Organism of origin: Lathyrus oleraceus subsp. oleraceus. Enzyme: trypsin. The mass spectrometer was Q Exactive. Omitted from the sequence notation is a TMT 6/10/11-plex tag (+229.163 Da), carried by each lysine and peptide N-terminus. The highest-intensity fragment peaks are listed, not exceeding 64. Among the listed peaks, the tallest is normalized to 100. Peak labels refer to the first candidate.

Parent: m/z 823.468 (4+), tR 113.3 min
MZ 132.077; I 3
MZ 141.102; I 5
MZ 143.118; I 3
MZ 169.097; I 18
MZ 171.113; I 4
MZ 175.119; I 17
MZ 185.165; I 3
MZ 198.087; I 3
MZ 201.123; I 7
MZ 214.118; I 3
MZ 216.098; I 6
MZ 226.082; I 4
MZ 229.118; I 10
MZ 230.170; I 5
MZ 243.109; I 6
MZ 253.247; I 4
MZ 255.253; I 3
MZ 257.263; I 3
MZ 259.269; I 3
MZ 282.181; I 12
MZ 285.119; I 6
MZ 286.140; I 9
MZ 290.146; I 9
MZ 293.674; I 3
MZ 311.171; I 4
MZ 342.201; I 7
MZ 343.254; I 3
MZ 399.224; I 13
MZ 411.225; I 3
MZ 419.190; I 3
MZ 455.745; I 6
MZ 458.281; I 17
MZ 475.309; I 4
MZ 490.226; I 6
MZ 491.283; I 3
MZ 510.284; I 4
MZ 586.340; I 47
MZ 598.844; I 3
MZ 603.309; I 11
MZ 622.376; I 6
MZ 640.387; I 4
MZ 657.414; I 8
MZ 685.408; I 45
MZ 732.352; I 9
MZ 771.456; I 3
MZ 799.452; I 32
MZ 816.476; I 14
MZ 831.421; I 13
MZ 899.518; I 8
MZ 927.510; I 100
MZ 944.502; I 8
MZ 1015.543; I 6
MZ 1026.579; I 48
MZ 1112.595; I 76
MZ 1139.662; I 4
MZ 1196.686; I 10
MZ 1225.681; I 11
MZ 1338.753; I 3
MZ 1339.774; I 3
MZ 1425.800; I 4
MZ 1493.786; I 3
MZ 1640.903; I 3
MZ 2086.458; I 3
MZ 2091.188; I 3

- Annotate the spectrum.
  175.12 (y1 +R), 290.15 (y2 +D), 419.19 (y3 +E), 490.23 (y4 +A), 603.31 (y5 +L), 732.35 (y6 +E), 831.42 (y7 +V), 944.50 (y8 +I), 1015.54 (y9 +A), 1112.60 (y10 +P), 1225.68 (y11 +L), 1338.75 (y12 +L), 1425.80 (y13 +S), 343.25 (b1 +L), 458.28 (b2 +D), 586.34 (b3 +Q), 685.41 (b4 +V), 799.45 (b5 +N), 927.51 (b6 +Q), 1026.58 (b7 +V), 1139.66 (b8 +I), 1196.69 (b9 +G), 657.41 (a4), 771.46 (a5), 899.52 (a6), 141.10 (int. PA-CO), 143.12 (int. IG-CO), 169.10 (int. PA), 171.11 (int. IG), 198.09 (int. SQ-H2O), 201.12 (int. LS), 214.12 (int. VN), 216.10 (int. SQ), 229.12 (int. ID), 243.11 (int. NQ), 282.18 (int. LPA), 286.14 (int. GID), 342.20 (int. IDL), 399.22 (int. IGID), 230.17 (tag ion)

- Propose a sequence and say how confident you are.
  LDQVNQVIGIDLLSQSLLPAIVELAEDR (confidence 99%)

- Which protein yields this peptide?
  Protein phosphatase PP2A regulatory subunit A (P36875, Pisum sativum), residues 189 to 216; the same sequence is also encoded elsewhere (other genes: 2).

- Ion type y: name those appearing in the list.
  y1, y2, y3, y4, y5, y6, y7, y8, y9, y10, y11, y12 and y13.